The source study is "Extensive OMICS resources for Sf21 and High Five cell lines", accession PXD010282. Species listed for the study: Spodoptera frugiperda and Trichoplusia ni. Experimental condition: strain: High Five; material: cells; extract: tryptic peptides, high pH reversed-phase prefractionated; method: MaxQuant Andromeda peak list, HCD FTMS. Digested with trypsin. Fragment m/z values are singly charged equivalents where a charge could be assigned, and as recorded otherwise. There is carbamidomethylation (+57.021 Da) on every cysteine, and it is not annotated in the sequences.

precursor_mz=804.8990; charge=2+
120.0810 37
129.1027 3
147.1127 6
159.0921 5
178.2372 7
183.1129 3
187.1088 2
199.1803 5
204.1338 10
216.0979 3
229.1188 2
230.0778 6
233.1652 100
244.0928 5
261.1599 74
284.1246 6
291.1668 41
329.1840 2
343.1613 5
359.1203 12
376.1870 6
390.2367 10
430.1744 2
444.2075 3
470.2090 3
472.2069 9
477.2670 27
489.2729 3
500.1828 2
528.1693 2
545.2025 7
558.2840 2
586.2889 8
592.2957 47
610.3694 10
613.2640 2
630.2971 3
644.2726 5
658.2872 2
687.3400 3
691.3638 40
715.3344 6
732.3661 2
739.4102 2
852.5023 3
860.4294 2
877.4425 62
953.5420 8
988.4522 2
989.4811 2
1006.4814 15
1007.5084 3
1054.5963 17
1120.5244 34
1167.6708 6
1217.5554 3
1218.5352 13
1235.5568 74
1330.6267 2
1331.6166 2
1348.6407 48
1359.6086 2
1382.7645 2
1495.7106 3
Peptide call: LFIDNEWVDSVSGK
Confidence in the match: confident
Other possibilities: none close
Modifications: none | Calculated monoisotopic mass: 1607.7831 Da | Error: +0.2 ppm | Explained intensity: 87% | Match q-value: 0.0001 | Measured neutral mass: 1607.783 Da
Fragment matches:
| m/z | ion |
|---|---|
| 147.1127 | y1 |
| 204.1338 | y2 |
| 291.1668 | y3 |
| 390.2367 | y4 |
| 477.2670 | y5 |
| 592.2957 | y6 |
| 691.3638 | y7 |
| 877.4425 | y8 |
| 1006.4814 | y9 |
| 1120.5244 | y10 |
| 1235.5568 | y11 |
| 1348.6407 | y12 |
| 1495.7106 | y13 |
| 261.1599 | b2 |
| 489.2729 | b4 |
| 129.1027 | y1-H2O |
| 187.1088 | y2-NH3 |
| 1217.5554 | y11-H2O |
| 1218.5352 | y11-NH3 |
| 1330.6267 | y12-H2O |
| 1331.6166 | y12-NH3 |
| 586.2889 | b5-NH3 |
| 715.3344 | b6-NH3 |
| 233.1652 | a2 |
| 216.0979 | internal NE-CO |
| 229.1188 | internal ID |
| 230.0778 | internal DN |
| 244.0928 | internal NE |
| 343.1613 | internal IDN |
| 359.1203 | internal DNE |
| 376.1870 | internal FID |
| 430.1744 | internal NEW |
| 472.2069 | internal IDNE |
| 545.2025 | internal DNEW |
| 120.0810 | F immonium |
| 159.0921 | W immonium |